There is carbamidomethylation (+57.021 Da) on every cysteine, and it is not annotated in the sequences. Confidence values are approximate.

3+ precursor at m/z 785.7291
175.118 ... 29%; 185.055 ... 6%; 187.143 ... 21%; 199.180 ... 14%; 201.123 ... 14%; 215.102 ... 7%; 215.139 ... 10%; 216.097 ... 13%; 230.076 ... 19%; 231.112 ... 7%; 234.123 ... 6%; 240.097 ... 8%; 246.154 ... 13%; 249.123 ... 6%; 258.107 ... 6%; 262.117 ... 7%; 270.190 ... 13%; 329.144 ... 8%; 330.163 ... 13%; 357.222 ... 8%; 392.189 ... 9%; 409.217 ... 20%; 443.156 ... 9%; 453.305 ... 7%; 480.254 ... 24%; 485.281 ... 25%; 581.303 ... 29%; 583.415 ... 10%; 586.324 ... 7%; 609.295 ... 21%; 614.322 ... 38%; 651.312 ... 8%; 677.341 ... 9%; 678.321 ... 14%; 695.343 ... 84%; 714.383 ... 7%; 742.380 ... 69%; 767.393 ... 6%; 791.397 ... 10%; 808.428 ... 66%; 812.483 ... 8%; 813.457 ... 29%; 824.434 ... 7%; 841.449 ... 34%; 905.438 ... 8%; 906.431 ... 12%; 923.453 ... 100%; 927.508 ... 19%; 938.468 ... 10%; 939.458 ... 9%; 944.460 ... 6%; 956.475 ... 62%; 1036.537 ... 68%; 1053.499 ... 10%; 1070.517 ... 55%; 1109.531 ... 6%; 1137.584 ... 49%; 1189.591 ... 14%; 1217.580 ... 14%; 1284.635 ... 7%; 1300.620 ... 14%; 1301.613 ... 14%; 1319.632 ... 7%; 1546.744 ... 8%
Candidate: RLSQEQVDNFTLDINTAYAR with an M+1 precursor
Estimated probability: 90%
PTMs: none | Cleavages seen: 18 of 19 | Protein match: MICOS complex subunit MIC60 (IMMT, Q16891) | Position in protein: 526-545 | Precursor neutral mass: 2354.165 Da (M+1 peak) | Stretches of unproven order: R1-L2
Labelled peaks: 175.118 -> y1, 187.143 -> internal TL-28, 201.123 -> internal LS, 215.102 -> internal VD, 215.139 -> internal TL, 216.097 -> internal SQ, 230.076 -> internal DN, 231.112 -> internal FT-18, 234.123 -> internal NF-28, 240.097 -> internal QE-18, 246.154 -> y2, 249.123 -> internal FT, 258.107 -> internal QE, 262.117 -> internal NF, 270.190 -> b2, 329.144 -> internal VDN, 330.163 -> internal TLD, 357.222 -> b3, 392.189 -> y3-17, 409.217 -> y3, 480.254 -> y4, 485.281 -> b4, 581.303 -> y5, 586.324 -> a5, 609.295 -> b10(2+), 614.322 -> b5, 651.312 -> b11-17(2+), 678.321 -> y6-17, 695.343 -> y6, 714.383 -> a6, 742.380 -> b6, 791.397 -> y7-17, 808.428 -> y7, 813.457 -> a7, 841.449 -> b7, 905.438 -> y8-18, 906.431 -> y8-17, 923.453 -> y8, 938.468 -> b8-18, 956.475 -> b8, 1036.537 -> y9, 1053.499 -> b9-17, 1070.517 -> b9, 1137.584 -> y10, 1189.591 -> a10, 1217.580 -> b10, 1300.620 -> b11-18, 1301.613 -> b11-17, 1546.744 -> b13

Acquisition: Biological source: Homo sapiens. Sample conditions: strain: HEK293; material: NOX4 co-immunoprecipitate from cell lysate; treatment: bait: anti-NOX4 antibody; mixed: NOX4 overexpressing versus control HEK293 cells; fraction: gel slice 08. Protein digestion was performed with trypsin. The peptide ions were fragmented by HCD.